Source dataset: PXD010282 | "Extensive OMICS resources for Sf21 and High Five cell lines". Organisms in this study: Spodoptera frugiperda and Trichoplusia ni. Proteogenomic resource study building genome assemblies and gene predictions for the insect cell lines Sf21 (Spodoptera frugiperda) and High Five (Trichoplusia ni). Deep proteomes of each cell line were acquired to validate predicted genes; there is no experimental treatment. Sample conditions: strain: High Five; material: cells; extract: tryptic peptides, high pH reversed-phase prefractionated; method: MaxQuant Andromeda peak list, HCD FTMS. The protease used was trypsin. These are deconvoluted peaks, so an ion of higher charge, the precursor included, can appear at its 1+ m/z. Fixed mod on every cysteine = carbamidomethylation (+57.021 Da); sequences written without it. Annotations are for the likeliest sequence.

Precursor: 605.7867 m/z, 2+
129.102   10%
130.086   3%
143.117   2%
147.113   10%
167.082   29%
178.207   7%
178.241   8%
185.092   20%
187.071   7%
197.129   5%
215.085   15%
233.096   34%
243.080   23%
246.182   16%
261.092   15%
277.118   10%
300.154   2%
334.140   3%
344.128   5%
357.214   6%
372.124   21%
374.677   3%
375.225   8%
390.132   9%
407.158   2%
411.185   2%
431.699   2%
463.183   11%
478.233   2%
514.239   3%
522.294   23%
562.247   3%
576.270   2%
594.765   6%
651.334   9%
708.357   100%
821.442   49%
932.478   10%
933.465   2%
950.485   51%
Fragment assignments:
147.113 → y1
246.182 → y2
375.225 → y3
522.294 → y4
651.334 → y5
708.357 → y6
821.442 → y7
950.485 → y8
261.092 → b2
390.132 → b3
129.102 → y1-H2O
130.086 → y1-NH3
357.214 → y3-H2O
932.478 → y8-H2O
933.465 → y8-NH3
243.080 → b2-H2O
372.124 → b3-H2O
233.096 → a2
187.071 → int. GE
277.118 → int. EF
300.154 → int. ELG
334.140 → int. GEF
463.183 → int. GEFE
Ranking:
* EMELGEFEVK (0.99)
Mods: none
Calculated monoisotopic mass: 1209.5587 Da
Precursor error: +0.1 ppm
Bonds covered: 8 of 9
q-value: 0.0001
Neutral mass: 1209.559 Da
Order taken from the database: E1-M2